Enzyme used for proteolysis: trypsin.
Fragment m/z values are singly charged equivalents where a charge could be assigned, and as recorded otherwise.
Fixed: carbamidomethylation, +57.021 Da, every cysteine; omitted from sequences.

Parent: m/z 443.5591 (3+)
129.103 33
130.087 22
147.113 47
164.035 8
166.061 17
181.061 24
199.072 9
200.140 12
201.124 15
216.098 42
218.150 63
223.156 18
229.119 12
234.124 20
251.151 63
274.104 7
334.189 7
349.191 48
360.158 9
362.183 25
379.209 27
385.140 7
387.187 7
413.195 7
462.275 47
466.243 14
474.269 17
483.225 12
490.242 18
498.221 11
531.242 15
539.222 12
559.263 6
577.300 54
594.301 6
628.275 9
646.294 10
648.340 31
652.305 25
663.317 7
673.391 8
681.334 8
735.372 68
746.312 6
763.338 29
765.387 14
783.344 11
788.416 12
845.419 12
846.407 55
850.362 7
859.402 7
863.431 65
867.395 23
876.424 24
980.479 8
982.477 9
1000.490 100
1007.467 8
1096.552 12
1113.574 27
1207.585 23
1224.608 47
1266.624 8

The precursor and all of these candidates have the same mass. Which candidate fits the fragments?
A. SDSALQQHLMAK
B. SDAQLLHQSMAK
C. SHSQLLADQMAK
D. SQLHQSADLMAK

Option D. Tally of matched b and y ions: 6 for A, 6 for B, 5 for C and 16 for D.

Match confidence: 99%
Matched peaks: 129.103 = y_1-H2O; 130.087 = y_1-NH3; 147.113 = y_1; 199.072 = b_2-NH3; 200.140 = y_2-H2O; 201.124 = y_2-NH3; 216.098 = b_2; 218.150 = y_2; 223.156 = LH-CO internal; 229.119 = DL internal; 251.151 = LH internal; 274.104 = SAD internal; 349.191 = y_3; 360.158 = DLM internal; 379.209 = QLH internal; 387.187 = SADL internal; 462.275 = y_4; 466.243 = b_4; 577.300 = y_5; 594.301 = b_5; 648.340 = y_6; 663.317 = b_6-H2O; 681.334 = b_6; 735.372 = y_7; 845.419 = y_8-H2O; 846.407 = y_8-NH3; 863.431 = y_8; 867.395 = b_8; 980.479 = b_9; 982.477 = y_9-H2O; 1000.490 = y_9; 1096.552 = y_10-NH3; 1113.574 = y_10; 1224.608 = y_11-NH3